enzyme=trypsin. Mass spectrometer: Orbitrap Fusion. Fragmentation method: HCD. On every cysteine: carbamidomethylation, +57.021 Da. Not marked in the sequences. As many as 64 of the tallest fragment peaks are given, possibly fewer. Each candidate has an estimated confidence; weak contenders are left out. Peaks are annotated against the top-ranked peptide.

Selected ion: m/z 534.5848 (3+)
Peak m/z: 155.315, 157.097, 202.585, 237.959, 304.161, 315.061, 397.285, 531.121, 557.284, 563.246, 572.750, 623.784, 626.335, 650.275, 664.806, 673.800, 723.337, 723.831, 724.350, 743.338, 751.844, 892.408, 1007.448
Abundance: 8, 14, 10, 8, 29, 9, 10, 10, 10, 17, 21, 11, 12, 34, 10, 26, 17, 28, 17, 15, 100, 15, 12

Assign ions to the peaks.
157.097 b2, 304.161 y2, 563.246 y5, 572.750 y10++, 650.275 y6, 673.800 y12++, 723.337 y13++, 743.338 y14-NH3++, 751.844 y14++, 892.408 y8, 1007.448 y9

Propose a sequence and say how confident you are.
VGVTTHDLESGSDER
Confidence: 0.99

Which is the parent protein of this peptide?
Thioredoxin reductase (trxB, A0A0D8FW26), residues 225 to 239.

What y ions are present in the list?
y2, y5, y6, y8, y9, y10, y12, y13 and y14.

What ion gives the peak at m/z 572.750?
The peak at m/z 572.750 belongs to y10++, i.e. the last 10 residues (HDLESGSDER), charge 2+.

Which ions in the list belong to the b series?
b2.